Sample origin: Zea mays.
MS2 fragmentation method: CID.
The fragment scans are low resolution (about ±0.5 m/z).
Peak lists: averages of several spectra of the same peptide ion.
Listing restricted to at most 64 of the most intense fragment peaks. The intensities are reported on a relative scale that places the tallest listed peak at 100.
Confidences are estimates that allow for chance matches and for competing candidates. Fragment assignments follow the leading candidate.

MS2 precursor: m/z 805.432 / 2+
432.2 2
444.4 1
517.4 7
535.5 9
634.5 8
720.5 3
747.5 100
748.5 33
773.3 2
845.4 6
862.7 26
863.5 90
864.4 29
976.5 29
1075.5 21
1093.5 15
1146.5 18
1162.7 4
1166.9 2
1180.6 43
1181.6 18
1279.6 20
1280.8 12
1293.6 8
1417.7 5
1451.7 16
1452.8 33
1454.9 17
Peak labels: y5 = 535.5 | y6 = 634.5 | y7 = 747.5 | y8 = 862.7 | y10 = 1093.5 | y11 = 1180.6 | y12 = 1279.6 | b6 = 863.5 | b7 = 976.5 | b9 = 1146.5 | b10 = 1293.6 | y11-H2O = 1162.7 | b12-H2O = 1417.7 | a5 = 720.5 | b8 or y10-H2O = 1075.5 | b6+i = 864.4 | y11+i = 1181.6 | y12+i = 1280.8
Putative peptide: (tmt)-TVSC(cam)ADIVAFAAR
Confidence: confident
PTMs: a TMT 6/10/11-plex tag on the N-terminus and carbamidomethylation on C4; Elemental formula: C67[13C]4H117N18[15N]O21S; Calculated monoisotopic mass: 1608.8497 Da; Protein: Peroxidase 1 (PER1, A5H8G4); Protein's organism: Zea mays; Order not shown by the fragments: C4-A5, A11-R13